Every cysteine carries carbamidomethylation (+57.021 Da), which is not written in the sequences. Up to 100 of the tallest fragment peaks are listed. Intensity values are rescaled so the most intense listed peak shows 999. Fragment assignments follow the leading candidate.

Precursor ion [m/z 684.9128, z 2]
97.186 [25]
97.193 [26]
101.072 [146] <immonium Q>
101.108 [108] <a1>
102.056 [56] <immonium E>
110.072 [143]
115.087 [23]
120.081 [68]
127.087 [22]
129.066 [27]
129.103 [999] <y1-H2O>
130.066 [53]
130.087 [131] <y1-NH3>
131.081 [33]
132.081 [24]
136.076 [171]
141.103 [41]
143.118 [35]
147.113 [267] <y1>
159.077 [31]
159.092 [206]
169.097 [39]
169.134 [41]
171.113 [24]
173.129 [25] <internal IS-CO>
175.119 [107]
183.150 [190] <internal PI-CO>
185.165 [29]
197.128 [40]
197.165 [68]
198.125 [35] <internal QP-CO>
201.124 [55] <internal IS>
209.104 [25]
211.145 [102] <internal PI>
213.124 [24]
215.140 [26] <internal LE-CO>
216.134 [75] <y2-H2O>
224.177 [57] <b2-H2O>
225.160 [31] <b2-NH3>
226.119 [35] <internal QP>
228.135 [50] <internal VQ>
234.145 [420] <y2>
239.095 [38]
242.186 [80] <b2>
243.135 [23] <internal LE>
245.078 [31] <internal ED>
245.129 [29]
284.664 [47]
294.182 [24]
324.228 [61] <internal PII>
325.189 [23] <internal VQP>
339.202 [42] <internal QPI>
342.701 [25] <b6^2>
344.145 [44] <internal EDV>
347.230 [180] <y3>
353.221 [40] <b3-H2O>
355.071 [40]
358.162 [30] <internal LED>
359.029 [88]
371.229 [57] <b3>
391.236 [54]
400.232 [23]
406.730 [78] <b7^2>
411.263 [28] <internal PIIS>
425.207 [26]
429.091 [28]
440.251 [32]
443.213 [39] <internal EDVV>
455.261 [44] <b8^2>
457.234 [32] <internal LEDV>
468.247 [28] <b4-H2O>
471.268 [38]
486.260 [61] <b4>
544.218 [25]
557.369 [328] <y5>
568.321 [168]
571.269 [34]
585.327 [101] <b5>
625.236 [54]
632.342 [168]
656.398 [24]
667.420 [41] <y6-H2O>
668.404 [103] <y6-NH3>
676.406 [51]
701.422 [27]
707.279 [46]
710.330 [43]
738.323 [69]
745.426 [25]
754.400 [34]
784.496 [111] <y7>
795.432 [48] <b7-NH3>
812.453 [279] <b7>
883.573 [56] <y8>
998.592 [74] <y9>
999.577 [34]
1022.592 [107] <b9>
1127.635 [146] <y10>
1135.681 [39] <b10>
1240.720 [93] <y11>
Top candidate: KLEDVVQPIISK (0.99)
Elemental formula: C62H109N15O19; Calculated mass: 1367.8024 Da; Precursor mass error: +6.3 ppm; Share of listed intensity explained: 67%; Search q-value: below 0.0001; From protein: ER protein gp78 (gp78, G8XSQ4); Protein positions: 624-635; Order not fixed by the main ion series: none

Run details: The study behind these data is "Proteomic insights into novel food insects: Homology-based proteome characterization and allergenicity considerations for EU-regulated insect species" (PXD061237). Sample conditions: material: dried whole insect powder. Digestion protease: trypsin. Which instrument? Q Exactive HF.